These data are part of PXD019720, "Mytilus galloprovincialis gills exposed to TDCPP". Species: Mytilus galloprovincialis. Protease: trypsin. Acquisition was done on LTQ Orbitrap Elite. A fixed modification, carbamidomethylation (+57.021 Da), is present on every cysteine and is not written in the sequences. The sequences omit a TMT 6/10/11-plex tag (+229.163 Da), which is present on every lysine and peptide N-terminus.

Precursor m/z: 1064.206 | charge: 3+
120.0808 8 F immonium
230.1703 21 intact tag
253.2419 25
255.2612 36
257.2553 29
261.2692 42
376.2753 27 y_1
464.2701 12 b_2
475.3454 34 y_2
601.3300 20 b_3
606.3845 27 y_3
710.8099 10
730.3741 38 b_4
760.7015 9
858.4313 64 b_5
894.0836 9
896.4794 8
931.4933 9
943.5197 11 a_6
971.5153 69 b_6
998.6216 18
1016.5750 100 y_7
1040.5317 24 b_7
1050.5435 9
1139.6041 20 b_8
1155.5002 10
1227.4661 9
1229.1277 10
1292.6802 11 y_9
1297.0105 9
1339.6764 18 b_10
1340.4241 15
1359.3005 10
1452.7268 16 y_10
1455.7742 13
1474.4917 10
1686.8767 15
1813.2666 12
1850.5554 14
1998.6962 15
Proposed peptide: AYHEQLS[Dehydrated]VAEITNACFEPANQMVK
Confidence: very likely, 85%
Explained intensity: 60%; Bond coverage: 14 of 23; Observed mass: 3189.596 Da